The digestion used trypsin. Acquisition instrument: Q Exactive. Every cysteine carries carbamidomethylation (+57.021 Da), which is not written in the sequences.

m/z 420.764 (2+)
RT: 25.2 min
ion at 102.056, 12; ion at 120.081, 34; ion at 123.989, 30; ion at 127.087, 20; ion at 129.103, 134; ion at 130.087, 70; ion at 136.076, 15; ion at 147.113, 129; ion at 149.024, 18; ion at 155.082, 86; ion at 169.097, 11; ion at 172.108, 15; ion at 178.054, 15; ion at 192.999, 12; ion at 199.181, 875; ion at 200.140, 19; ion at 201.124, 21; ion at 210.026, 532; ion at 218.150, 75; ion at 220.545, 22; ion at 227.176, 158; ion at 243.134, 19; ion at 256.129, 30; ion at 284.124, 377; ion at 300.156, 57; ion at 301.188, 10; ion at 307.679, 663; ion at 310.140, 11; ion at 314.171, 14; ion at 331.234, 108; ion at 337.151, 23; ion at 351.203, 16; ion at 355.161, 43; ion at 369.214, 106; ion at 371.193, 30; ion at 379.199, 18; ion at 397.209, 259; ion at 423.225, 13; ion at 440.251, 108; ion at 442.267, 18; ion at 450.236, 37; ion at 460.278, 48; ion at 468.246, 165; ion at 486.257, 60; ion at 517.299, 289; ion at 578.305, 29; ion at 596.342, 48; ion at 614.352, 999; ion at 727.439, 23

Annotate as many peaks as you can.
y1 +K 147.113, y2 +A 218.150, y3 +L 331.234, y4 +E 460.278, y5 +G 517.299, y6 +P 614.352, y6^2+ 307.679, y7 +L 727.439, b2 +LL 227.176, y1-18 129.103, y1-17 130.087, y2-18 200.140, y2-17 201.124, y4-18 442.267, y6-18 596.342, a2 199.181, int(PG-28) 127.087, int(PG) 155.082, int(EL) 243.134, int(PGE) 284.124, int(GEL) 300.156, int(ELA) 314.171, int(GELA) 371.193, int(LPGE) 397.209, int(PGELA) 468.246, immonium E 102.056

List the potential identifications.
LLPGELAK (confidence 0.99)

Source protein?
Histone H2B type 3-B (H2BC26, Q8N257), residues 102 to 109; it is shared, with other genes numbering 15.

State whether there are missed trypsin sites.
Zero missed sites.